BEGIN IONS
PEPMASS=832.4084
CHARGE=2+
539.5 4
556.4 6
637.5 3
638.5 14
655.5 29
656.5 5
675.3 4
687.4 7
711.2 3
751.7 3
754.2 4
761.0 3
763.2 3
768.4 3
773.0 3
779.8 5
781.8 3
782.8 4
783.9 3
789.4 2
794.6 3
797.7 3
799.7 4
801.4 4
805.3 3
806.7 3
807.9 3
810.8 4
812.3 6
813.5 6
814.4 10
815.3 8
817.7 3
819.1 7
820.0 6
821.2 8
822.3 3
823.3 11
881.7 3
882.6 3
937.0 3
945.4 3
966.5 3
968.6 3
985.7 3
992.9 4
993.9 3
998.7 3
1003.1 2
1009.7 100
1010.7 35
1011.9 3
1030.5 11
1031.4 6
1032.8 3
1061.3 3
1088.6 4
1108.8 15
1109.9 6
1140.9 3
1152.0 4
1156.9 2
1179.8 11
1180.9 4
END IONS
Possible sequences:
  NEQLAVPSAFVEGM(ox)R (confidence 0.90)
PTMs: oxidation on M14 | Molecular formula: C71H114N20O24S | Theoretical neutral mass: 1662.8036 Da | Precursor mass error: -0.8 ppm | Explained intensity: 55% | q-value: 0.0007 | Protein match: Peptidase M1 leukotriene A4 hydrolase/aminopeptidase C-terminal domain-containing protein (SELMODRAFT_234175, D8SII1) | Location: 608-622 | Measured neutral mass: 1662.802 Da | Residues whose order the peaks leave open: N1-L4, P7-R15
Ion assignments: y9+ 1009.7; y10+ 1108.8; y11+ 1179.8; b5+ 556.4; b6+ 655.5; b5-NH3+ 539.5; b6-H2O+ 637.5; b6-NH3+ 638.5; precursor-H2O++ 823.3; b6+ 13C 656.5; y9+ 13C 1010.7; y10+ 13C 1109.9; y11+ 13C 1180.9

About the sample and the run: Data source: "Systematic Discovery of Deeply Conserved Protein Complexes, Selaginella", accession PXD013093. Species: Selaginella moellendorffii. Native extract in Tris/NaCl/NP40 buffer; SEC or triple-column ion exchange (PolyWax, PolyWax, PolyCAT) HPLC fractionation; SP3 or ultrafiltration buffer exchange, reduction/alkylation, trypsin digest, C18 desalting; 75 min data-dependent LC-MS/MS on Orbitrap Fusion/Lumos. Sample conditions: run type: fraction series; material: green tissue; extract: native protein extract, size exclusion chromatography; fraction: SEC fraction 26. Proteins were digested with trypsin. The instrument was Orbitrap Fusion Lumos. Fragment masses are of low resolution, good to about 0.5 m/z.